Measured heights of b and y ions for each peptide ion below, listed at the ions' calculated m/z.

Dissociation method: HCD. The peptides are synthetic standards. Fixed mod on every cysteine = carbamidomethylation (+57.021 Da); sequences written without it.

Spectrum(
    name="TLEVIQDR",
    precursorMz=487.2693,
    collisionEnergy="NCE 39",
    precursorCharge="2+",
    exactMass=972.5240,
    m_z=np.array([175.1190, 215.1390, 266.1479, 290.1459, 344.1816, 380.2034, 418.2045, 443.2500, 531.2885, 630.3569, 759.3995, 872.4836]),
    intensity=np.array([65, 55, 3, 9, 15, 1, 27, 1, 48, 56, 100, 5]),
    ann=["y(1)", "b(2)", "y(4)(2+)", "y(2)", "b(3)", "y(6)(2+)", "y(3)", "b(4)", "y(4)", "y(5)", "y(6)", "y(7)"]
)

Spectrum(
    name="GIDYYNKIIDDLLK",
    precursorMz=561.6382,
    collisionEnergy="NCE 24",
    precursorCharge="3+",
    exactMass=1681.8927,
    m_z=np.array([147.1128, 171.1128, 260.1969, 286.1397, 358.7131, 373.2809, 415.2551, 427.7058, 449.2031, 479.3026, 484.2478, 488.3079, 536.3240, 603.3348, 612.2664, 617.8557, 699.3874, 716.4189, 726.3093, 756.9009, 829.5029, 854.4043, 957.5979, 967.4883, 1071.6409, 1234.7042]),
    intensity=np.array([1, 9, 1, 4, 1, 1, 1, 1, 1, 1, 1, 3, 2, 6, 1, 8, 14, 10, 1, 100, 3, 2, 1, 2, 1, 1]),
    ann=["y(1)", "b(2)", "y(2)", "b(3)", "y(6)(2+)", "y(3)", "y(7)(2+)", "b(7)(2+)", "b(4)", "y(8)(2+)", "b(8)(2+)", "y(4)", "y(9)(2+)", "y(5)", "b(5)", "y(10)(2+)", "y(11)(2+)", "y(6)", "b(6)", "y(12)(2+)", "y(7)", "b(7)", "y(8)", "b(8)", "y(9)", "y(10)"]
)

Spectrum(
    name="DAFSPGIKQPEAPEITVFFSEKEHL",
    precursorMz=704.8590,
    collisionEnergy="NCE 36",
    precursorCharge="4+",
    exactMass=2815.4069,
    m_z=np.array([132.1019, 187.0713, 269.1608, 297.1520, 334.1397, 371.6901, 398.2034, 421.1718, 445.2243, 518.7585, 525.9399, 568.2928, 618.8166, 624.9841, 655.3409, 675.3586, 688.3301, 739.8799, 742.3730, 788.4063, 799.4214, 823.9249, 828.4321, 877.4549, 889.4414, 936.9725, 944.4836, 1036.5098, 1135.5782, 1236.6259]),
    intensity=np.array([83, 100, 74, 4, 92, 7, 14, 35, 16, 29, 23, 20, 16, 6, 27, 17, 16, 12, 45, 33, 16, 16, 11, 12, 45, 27, 12, 57, 18, 23]),
    ann=["y(1)", "b(2)", "y(2)", "y(7)(3+)", "b(3)", "y(6)(2+)", "y(3)", "b(4)", "y(7)(2+)", "y(8)(2+)", "y(13)(3+)", "y(9)(2+)", "y(10)(2+)", "y(16)(3+)", "y(5)", "y(11)(2+)", "b(7)", "y(12)(2+)", "y(6)", "y(13)(2+)", "y(21)(3+)", "y(14)(2+)", "y(22)(3+)", "y(23)(3+)", "y(7)", "y(16)(2+)", "b(9)", "y(8)", "y(9)", "y(10)"]
)

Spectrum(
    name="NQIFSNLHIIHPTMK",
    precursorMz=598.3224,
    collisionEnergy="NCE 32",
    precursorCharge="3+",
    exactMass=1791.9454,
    m_z=np.array([147.1128, 243.1088, 278.1533, 356.1928, 379.2010, 476.2537, 488.7735, 503.2613, 545.3155, 602.3370, 613.3126, 645.8530, 719.3872, 726.3967, 758.4070, 775.9292, 817.4203, 839.4808, 976.5397, 1089.6238, 1203.6666, 1290.6987]),
    intensity=np.array([14, 64, 16, 16, 9, 93, 13, 2, 6, 11, 23, 38, 100, 24, 2, 49, 1, 22, 24, 3, 2, 4]),
    ann=["y(1)", "b(2)", "y(2)", "b(3)", "y(3)", "y(4)", "y(8)(2+)", "b(4)", "y(9)(2+)", "y(10)(2+)", "y(5)", "y(11)(2+)", "y(12)(2+)", "y(6)", "b(13)(2+)", "y(13)(2+)", "b(7)", "y(7)", "y(8)", "y(9)", "y(10)", "y(11)"]
)

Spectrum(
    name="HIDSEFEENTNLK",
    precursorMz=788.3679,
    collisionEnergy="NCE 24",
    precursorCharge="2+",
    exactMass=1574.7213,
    m_z=np.array([147.1128, 251.1503, 260.1969, 366.1772, 374.2398, 453.2092, 475.2875, 582.2518, 589.3304, 601.7516, 715.3151, 718.3730, 729.3203, 847.4156, 858.3629, 987.4054, 994.4840, 1101.4484, 1123.5266, 1202.4960, 1210.5586, 1316.5389, 1325.5856, 1429.6230, 1438.6697]),
    intensity=np.array([6, 58, 5, 11, 3, 2, 4, 7, 6, 4, 9, 7, 5, 10, 5, 6, 13, 4, 3, 3, 18, 7, 100, 8, 22]),
    ann=["y(1)", "b(2)", "y(2)", "b(3)", "y(3)", "b(4)", "y(4)", "b(5)", "y(5)", "b(10)(2+)", "b(12)(2+)", "y(6)", "b(6)", "y(7)", "b(7)", "b(8)", "y(8)", "b(9)", "y(9)", "b(10)", "y(10)", "b(11)", "y(11)", "b(12)", "y(12)"]
)

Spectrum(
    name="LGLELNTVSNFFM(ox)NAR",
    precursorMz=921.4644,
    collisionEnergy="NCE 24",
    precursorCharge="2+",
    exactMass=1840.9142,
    m_z=np.array([171.1128, 175.1190, 246.1561, 284.1969, 360.1990, 413.2395, 507.2344, 526.3235, 640.3665, 654.3028, 715.3483, 741.4141, 801.3712, 836.4116, 840.4825, 1002.4462, 1101.5146, 1188.6259, 1202.5623, 1316.6052, 1429.6892]),
    intensity=np.array([13, 19, 6, 20, 13, 32, 16, 27, 13, 21, 9, 15, 16, 5, 24, 100, 35, 12, 33, 43, 16]),
    ann=["b(2)", "y(1)", "y(2)", "b(3)", "y(3)", "b(4)", "y(4)", "b(5)", "b(6)", "y(5)", "y(12)(2+)", "b(7)", "y(6)", "y(14)(2+)", "b(8)", "y(8)", "y(9)", "b(11)", "y(10)", "y(11)", "y(12)"]
)

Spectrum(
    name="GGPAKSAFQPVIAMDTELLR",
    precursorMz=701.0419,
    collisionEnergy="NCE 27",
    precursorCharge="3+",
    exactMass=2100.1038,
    m_z=np.array([175.1190, 283.1401, 288.2030, 401.2871, 411.2350, 422.7192, 439.2260, 471.2456, 498.2671, 520.7798, 530.3297, 531.2866, 569.3042, 577.3218, 612.8404, 629.3472, 631.3774, 716.3726, 746.4043, 844.4312, 877.4448, 907.4613, 948.4819, 1040.5524, 1061.5659, 1160.6344, 1257.6871]),
    intensity=np.array([6, 6, 7, 5, 6, 38, 5, 48, 5, 31, 5, 6, 7, 13, 5, 40, 16, 24, 39, 100, 60, 4, 97, 23, 91, 6, 26]),
    ann=["y(1)", "b(4)", "y(2)", "y(3)", "b(5)", "b(9)(2+)", "y(7)(2+)", "b(10)(2+)", "b(6)", "b(11)(2+)", "y(4)", "y(9)(2+)", "b(7)", "b(12)(2+)", "b(13)(2+)", "y(11)(2+)", "y(5)", "b(8)", "y(6)", "b(9)", "y(7)", "b(18)(2+)", "y(8)", "b(11)", "y(9)", "y(10)", "y(11)"]
)

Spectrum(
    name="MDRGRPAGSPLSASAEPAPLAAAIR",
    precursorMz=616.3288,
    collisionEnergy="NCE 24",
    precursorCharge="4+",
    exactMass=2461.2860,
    m_z=np.array([175.1190, 288.2030, 356.2292, 359.2401, 391.7478, 430.2773, 440.2742, 461.8981, 501.3144, 528.5914, 560.9423, 569.7929, 584.6213, 613.3090, 616.2984, 616.9722, 648.8275, 678.3459, 692.3435, 711.4512, 727.8621, 782.4883, 784.3882, 792.3834, 876.4283, 879.5411, 981.4967, 1008.5837]),
    intensity=np.array([1, 1, 14, 1, 1, 1, 9, 1, 3, 1, 1, 2, 1, 3, 100, 7, 4, 1, 5, 13, 9, 1, 1, 24, 8, 10, 1, 1]),
    ann=["y(1)", "y(2)", "y(7)(2+)", "y(3)", "y(8)(2+)", "y(4)", "y(9)(2+)", "b(14)(3+)", "y(5)", "b(16)(3+)", "b(17)(3+)", "b(11)(2+)", "b(18)(3+)", "b(12)(2+)", "b(5)", "b(19)(3+)", "b(13)(2+)", "b(21)(3+)", "b(14)(2+)", "y(7)", "b(15)(2+)", "y(8)", "b(7)", "b(16)(2+)", "b(18)(2+)", "y(9)", "b(20)(2+)", "y(10)"]
)

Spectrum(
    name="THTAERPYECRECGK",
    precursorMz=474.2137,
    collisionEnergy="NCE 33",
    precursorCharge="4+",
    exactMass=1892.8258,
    m_z=np.array([147.1128, 204.1343, 239.1139, 340.1616, 348.6748, 364.1649, 400.1708, 405.1733, 411.1987, 452.2045, 478.7329, 493.2075, 495.2188, 510.8966, 518.8978, 540.2413, 543.2542, 551.2263, 552.5803, 564.2402, 583.2474, 598.2667, 599.7526, 623.2695, 649.3086, 677.8032, 742.3245, 777.8430, 809.3393, 828.3669, 938.3818, 1101.4452, 1198.4979]),
    intensity=np.array([4, 3, 38, 4, 2, 3, 3, 23, 1, 3, 1, 2, 2, 1, 14, 2, 2, 3, 100, 1, 8, 5, 11, 1, 1, 3, 12, 10, 2, 4, 1, 1, 1]),
    ann=["y(1)", "y(2)", "b(2)", "b(3)", "b(6)(2+)", "y(3)", "y(9)(3+)", "y(6)(2+)", "b(4)", "y(10)(3+)", "b(8)(2+)", "y(4)", "y(11)(3+)", "b(12)(3+)", "y(12)(3+)", "b(5)", "b(9)(2+)", "y(8)(2+)", "y(13)(3+)", "b(13)(3+)", "b(14)(3+)", "y(14)(3+)", "y(9)(2+)", "b(10)(2+)", "y(5)", "y(10)(2+)", "y(11)(2+)", "y(12)(2+)", "y(6)", "y(13)(2+)", "y(7)", "y(8)", "y(9)"]
)

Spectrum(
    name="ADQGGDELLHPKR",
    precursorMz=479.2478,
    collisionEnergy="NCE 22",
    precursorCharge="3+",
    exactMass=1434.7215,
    m_z=np.array([175.1190, 187.0713, 200.6370, 269.1664, 315.1299, 325.7085, 372.1514, 382.2505, 400.2667, 446.7718, 504.2853, 532.7960, 537.3256, 561.3067, 625.3360, 650.4097, 682.8495, 763.4937]),
    intensity=np.array([2, 19, 1, 2, 8, 1, 2, 3, 5, 5, 4, 20, 3, 100, 33, 1, 10, 1]),
    ann=["y(1)", "b(2)", "y(3)(2+)", "y(4)(2+)", "b(3)", "y(5)(2+)", "b(4)", "y(6)(2+)", "y(3)", "y(7)(2+)", "y(8)(2+)", "y(9)(2+)", "y(4)", "y(10)(2+)", "y(11)(2+)", "y(5)", "y(12)(2+)", "y(6)"]
)

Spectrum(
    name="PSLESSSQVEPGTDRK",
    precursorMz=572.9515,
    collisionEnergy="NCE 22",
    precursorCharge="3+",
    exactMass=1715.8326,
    m_z=np.array([147.1128, 152.1106, 185.0921, 298.1761, 303.2139, 337.1850, 401.7063, 427.2187, 451.2405, 514.2507, 515.2698, 519.2885, 558.7858, 576.3100, 601.2828, 602.3018, 645.8179, 673.3628, 688.3148, 710.3392, 766.8812, 802.4053, 810.3972, 816.3734, 901.4738, 915.4418, 1044.4844]),
    intensity=np.array([3, 2, 20, 5, 13, 92, 11, 16, 6, 7, 4, 2, 4, 5, 6, 9, 21, 100, 4, 21, 38, 17, 31, 27, 4, 13, 15]),
    ann=["y(1)", "y(2)(2+)", "b(2)", "b(3)", "y(2)", "y(6)(2+)", "y(7)(2+)", "b(4)", "y(8)(2+)", "b(5)", "y(9)(2+)", "y(4)", "y(10)(2+)", "y(5)", "b(6)", "y(11)(2+)", "y(12)(2+)", "y(6)", "b(7)", "y(13)(2+)", "y(14)(2+)", "y(7)", "y(15)(2+)", "b(8)", "y(8)", "b(9)", "b(10)"]
)